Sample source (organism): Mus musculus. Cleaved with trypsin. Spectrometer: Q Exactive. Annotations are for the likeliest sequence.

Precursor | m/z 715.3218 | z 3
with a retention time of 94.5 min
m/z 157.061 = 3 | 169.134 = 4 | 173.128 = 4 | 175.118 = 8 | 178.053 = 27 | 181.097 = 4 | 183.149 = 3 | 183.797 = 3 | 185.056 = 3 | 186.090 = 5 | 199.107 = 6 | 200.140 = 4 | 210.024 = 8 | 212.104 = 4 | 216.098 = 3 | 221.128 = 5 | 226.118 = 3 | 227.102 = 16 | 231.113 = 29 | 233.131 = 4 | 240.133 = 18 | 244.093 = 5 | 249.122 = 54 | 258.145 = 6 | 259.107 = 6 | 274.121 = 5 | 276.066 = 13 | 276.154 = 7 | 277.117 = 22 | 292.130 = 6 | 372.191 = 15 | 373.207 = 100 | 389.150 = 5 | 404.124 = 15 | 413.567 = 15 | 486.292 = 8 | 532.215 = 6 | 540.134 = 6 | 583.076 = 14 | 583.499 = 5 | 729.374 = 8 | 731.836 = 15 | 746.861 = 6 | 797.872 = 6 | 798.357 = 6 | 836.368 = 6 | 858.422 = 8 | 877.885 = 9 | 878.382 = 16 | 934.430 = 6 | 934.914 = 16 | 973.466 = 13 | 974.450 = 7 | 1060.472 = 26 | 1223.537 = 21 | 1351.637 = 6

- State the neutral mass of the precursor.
  It is 2142.944 Da, since (m/z − 1.00728) × 3 gives that value.

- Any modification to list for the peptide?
  Yes, record carbamidomethylation on C4.

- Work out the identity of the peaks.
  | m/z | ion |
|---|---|
| 373.207 | y3 |
| 249.122 | a2 |
| 1060.472 | y9 |
| 277.117 | b2 |
| 1223.537 | y10 |
| 227.102 | int PE |
| 934.914 | b15++ |
| 878.382 | y14++ iso1 |
| 404.124 | int C(cam)DQ |
| 731.836 | y12-NH3++ |
| 372.191 | b3-H2O |
| 973.466 | y8 |
| 276.066 | int C(cam)D |
| 877.885 | y14++ |
| 486.292 | y4 |
| 858.422 | y7 |
| 729.374 | y6 |
| 276.154 | y2 |
| 199.107 | int PE-CO |
| 259.107 | b2-H2O |
| 1351.637 | y11 |
| 797.872 | y13++ |
| 258.145 | y2-H2O |
| 532.215 | b4-H2O |
| 934.430 | y15++ |
| 389.150 | int LC(cam)D |
| 244.093 | int DQ |
| 274.121 | int LC(cam) |
| 216.098 | int DQ-CO |

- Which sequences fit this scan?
  EFLC(cam)DQKYSDEENLPEK 99%

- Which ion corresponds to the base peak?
  Identity of m/z 373.207: y3 - the last 3 residues (PEK), charge 1+.

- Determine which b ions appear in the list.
  b2 and b15.